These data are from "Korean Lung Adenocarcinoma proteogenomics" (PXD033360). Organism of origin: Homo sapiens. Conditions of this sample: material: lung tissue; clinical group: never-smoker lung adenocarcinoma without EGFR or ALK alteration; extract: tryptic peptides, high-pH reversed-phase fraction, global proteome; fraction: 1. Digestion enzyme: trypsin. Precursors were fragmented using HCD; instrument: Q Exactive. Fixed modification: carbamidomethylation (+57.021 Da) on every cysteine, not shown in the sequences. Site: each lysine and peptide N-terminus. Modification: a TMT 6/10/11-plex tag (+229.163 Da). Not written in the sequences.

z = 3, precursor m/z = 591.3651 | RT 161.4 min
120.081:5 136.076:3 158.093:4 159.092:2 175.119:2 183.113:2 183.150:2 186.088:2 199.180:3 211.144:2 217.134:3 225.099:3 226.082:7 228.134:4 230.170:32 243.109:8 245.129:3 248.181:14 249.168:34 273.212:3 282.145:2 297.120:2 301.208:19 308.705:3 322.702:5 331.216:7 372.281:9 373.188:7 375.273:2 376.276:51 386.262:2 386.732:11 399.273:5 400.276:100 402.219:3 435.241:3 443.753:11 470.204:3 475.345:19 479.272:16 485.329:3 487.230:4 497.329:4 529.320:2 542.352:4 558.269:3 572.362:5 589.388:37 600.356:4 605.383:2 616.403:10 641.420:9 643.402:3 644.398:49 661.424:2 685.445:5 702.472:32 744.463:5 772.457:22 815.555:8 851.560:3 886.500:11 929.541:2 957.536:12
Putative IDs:
- AVPFQNAILNVK	99%
Modifications: only the fixed ones | Molecular formula: C77[13C]8H140N18[15N]2O20 | Matched intensity: 73% | Backbone bonds with an ion: 11 of 11 | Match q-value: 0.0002 | Protein match: ADP-ribosylation factor-like protein 15 (ARL15, Q9NXU5) | Measured neutral mass: 1771.073 Da | Order not fixed by the main ion series: none
Fragment annotation:
120.081  imm. F
158.093  int(NA-CO)
186.088  int(NA)
217.134  int(PF-CO)
228.134  int(LN)
230.170  whole tag
243.109  int(QN)
245.129  int(PF)
273.212  a(1)
301.208  b(1)
372.281  a(2)
373.188  int(PFQ)
376.276  y(1)
400.276  b(2)
475.345  y(2)
487.230  int(PFQN)
497.329  b(3)
558.269  int(PFQNA)
572.362  y(3)-NH3
589.388  y(3)
616.403  a(4)
644.398  b(4)
685.445  y(4)-NH3
702.472  y(4)
744.463  a(5)
772.457  b(5)
815.555  y(5)
886.500  b(6)
929.541  a(7)
957.536  b(7)